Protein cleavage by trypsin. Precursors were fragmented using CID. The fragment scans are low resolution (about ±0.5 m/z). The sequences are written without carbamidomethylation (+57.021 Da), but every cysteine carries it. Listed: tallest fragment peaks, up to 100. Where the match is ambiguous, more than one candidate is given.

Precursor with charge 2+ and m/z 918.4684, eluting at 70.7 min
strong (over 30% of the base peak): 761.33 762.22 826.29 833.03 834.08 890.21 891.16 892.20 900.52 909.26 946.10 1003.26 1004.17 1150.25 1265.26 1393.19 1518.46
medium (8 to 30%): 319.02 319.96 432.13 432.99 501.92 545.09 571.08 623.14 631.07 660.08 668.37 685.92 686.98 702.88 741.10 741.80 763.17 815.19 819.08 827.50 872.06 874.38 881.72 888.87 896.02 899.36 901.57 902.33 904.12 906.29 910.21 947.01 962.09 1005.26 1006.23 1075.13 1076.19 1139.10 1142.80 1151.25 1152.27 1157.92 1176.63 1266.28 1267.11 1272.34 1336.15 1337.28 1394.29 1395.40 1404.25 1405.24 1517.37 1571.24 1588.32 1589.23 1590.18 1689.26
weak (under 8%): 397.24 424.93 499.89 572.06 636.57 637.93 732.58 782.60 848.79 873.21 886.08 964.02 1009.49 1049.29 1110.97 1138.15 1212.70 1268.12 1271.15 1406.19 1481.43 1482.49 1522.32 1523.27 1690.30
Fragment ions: y(3) at 319.02; y(4) at 432.13; y(5) at 545.09; y(6) at 660.08; y(8) at 890.21; y(9) at 1003.26; y(9)++ at 501.92; y(10) at 1150.25; y(11) at 1265.26; y(14) at 1522.32; y(15)++ at 826.29; b(5) at 499.89; b(6) at 571.08; b(7) at 685.92; b(8) at 833.03; b(9) at 946.10; b(10) at 1075.13; b(13) at 1404.25; b(14) at 1517.37; b(15) at 1588.32; y(8)-H2O at 872.06; b(4)-H2O at 424.93; b(8)-H2O at 815.19; precursor-H2O++ at 909.26; b(6) iso1 at 572.06; b(9) iso1 at 947.01; y(9) iso1 at 1004.17; y(10) iso1 at 1151.25; y(11) iso1 at 1266.28; b(13) iso1 at 1405.24; y(14) iso1 at 1523.27
Proposed sequence: AIEEGADFIETDILATK
Chance of being right: 85%
Alternative assignments: AIEEGADFIETDIIATK (15%)
The I/L forms fit the peaks equally well.
PTMs: none
Elemental formula: C81H130N18O30
Calculated monoisotopic mass: 1834.9200 Da
Precursor error: +1.2 ppm
Intensity explained: 45%